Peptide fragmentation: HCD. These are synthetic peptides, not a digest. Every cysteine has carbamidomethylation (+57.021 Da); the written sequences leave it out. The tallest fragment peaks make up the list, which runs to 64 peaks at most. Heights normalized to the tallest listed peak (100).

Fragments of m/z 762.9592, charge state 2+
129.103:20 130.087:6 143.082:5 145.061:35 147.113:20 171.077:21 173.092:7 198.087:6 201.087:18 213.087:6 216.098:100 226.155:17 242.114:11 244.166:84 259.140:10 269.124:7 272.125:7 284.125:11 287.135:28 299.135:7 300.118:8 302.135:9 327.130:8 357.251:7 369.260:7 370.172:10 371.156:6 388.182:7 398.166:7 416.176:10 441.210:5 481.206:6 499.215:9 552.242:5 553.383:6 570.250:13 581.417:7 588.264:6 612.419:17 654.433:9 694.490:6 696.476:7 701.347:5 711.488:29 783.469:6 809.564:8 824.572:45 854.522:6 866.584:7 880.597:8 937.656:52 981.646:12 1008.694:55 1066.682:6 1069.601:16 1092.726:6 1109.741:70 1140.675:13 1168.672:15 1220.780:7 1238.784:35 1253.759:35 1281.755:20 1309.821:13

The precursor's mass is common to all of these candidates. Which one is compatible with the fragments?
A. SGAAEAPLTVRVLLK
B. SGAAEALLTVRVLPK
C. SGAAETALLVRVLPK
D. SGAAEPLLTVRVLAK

SGAAETALLVRVLPK, labeled C. Tally of matched b and y ions: 8 for A, 15 for B, 20 for C and 8 for D.

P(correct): 99%
Annotation: 129.103: y1-H2O, 130.087: y1-NH3, 143.082: internal-AA, 145.061: b2, 147.113: y1, 173.092: internal-TA, 198.087: b3-H2O, 201.087: internal-AE, 216.098: b3, 226.155: y2-H2O, 244.166: y2, 259.140: a4, 269.124: b4-H2O, 272.125: internal-AAE, 284.125: internal-AET-H2O, 287.135: b4, 302.135: internal-AET, 357.251: y3, 369.260: internal-LVR, 388.182: a5, 398.166: b5-H2O, 416.176: b5, 499.215: b6-H2O, 570.250: b7-H2O, 588.264: b7, 612.419: y5, 701.347: b8, 711.488: y6, 824.572: y7, 937.656: y8, 1008.694: y9, 1069.601: b11, 1109.741: y10, 1140.675: a12, 1168.672: b12, 1220.780: y11-H2O, 1238.784: y11, 1253.759: a13, 1281.755: b13, 1309.821: y12